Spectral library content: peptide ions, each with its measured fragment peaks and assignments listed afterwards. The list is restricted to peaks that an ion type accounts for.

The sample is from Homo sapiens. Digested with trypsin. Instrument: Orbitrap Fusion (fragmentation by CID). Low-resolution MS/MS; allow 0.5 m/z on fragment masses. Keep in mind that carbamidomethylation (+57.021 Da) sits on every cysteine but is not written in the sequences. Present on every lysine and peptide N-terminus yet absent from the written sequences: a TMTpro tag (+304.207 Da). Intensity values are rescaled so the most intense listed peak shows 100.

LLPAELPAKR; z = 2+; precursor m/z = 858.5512
m/z 390.3, Int. 9 [a1]
m/z 418.3, Int. 40 [b1]
m/z 419.2, Int. 6 [b1 M+1]
m/z 503.4, Int. 4 [a2]
m/z 531.4, Int. 48 [b2]
m/z 532.3, Int. 6 [b2 M+1]
m/z 593.4, Int. 5 [y8^2]
m/z 649.9, Int. 4 [y9^2]
m/z 699.5, Int. 3 [b4]
m/z 775.6, Int. 15 [y4]
m/z 776.5, Int. 4 [y4 M+1]
m/z 828.6, Int. 21 [b5]
m/z 829.6, Int. 3 [b5 M+1]
m/z 849.9, Int. 15 [prec-18^2]
m/z 888.6, Int. 16 [y5]
m/z 889.7, Int. 6 [y5 M+1]
m/z 941.6, Int. 8 [b6]
m/z 1017.6, Int. 5 [y6]
m/z 1088.7, Int. 3 [y7]
m/z 1185.8, Int. 100 [y8]
m/z 1186.7, Int. 37 [y8 M+1]
m/z 1298.9, Int. 31 [y9]
m/z 1299.9, Int. 12 [y9 M+1]
m/z 1542.1, Int. 4 [b9]
P(correct): 99%

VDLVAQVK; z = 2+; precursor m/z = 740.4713
m/z 376.3, Int. 15 [a1]
m/z 404.2, Int. 27 [b1]
m/z 451.3, Int. 100 [y1]
m/z 452.2, Int. 13 [y1 M+1]
m/z 519.4, Int. 76 [b2]
m/z 520.3, Int. 22 [b2 M+1]
m/z 550.4, Int. 52 [y2]
m/z 632.5, Int. 61 [b3]
m/z 633.3, Int. 15 [b3 M+1]
m/z 661.5, Int. 21 [y3-17]
m/z 678.4, Int. 32 [y3]
m/z 731.3, Int. 82 [prec-18^2]
m/z 749.5, Int. 70 [y4]
m/z 802.5, Int. 44 [b5]
m/z 803.5, Int. 23 [b5 M+1]
m/z 848.5, Int. 32 [y5]
m/z 930.6, Int. 50 [b6]
m/z 931.7, Int. 28 [b6 M+1]
m/z 961.7, Int. 71 [y6]
m/z 962.6, Int. 39 [y6 M+1]
m/z 1029.7, Int. 73 [b7]
m/z 1030.7, Int. 23 [b7 M+1]
m/z 1076.7, Int. 44 [y7]
m/z 1077.7, Int. 25 [y7 M+1]
P(correct): 99%